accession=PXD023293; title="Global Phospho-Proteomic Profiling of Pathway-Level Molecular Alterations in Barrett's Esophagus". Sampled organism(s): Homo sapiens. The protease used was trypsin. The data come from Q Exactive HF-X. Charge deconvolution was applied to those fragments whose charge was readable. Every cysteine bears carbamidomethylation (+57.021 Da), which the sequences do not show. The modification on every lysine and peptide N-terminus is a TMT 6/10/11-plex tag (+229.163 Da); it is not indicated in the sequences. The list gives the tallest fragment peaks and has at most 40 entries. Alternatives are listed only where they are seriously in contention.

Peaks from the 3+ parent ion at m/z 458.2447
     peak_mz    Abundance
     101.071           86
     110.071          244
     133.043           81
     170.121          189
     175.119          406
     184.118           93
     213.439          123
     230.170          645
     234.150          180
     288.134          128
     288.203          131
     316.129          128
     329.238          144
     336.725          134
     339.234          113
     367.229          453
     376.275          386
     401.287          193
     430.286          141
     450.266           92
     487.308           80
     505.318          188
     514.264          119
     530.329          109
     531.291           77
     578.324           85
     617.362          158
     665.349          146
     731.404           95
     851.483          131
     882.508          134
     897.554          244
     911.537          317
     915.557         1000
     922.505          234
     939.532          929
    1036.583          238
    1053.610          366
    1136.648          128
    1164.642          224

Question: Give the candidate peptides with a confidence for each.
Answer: HM(ox)QNSEIIR
Match confidence: 0.99

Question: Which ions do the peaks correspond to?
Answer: 175.119: y1; 288.203: y2; 401.287: y3; 530.329: y4; 617.362: y5; 731.404: y6; 367.229: b1; 184.118: b1²⁺; 514.264: b2; 450.266: b2-CH4SO; 578.324: b3-CH4SO; 339.234: a1; 101.071: imm(Q); 110.071: imm(H); 230.170: cleaved tag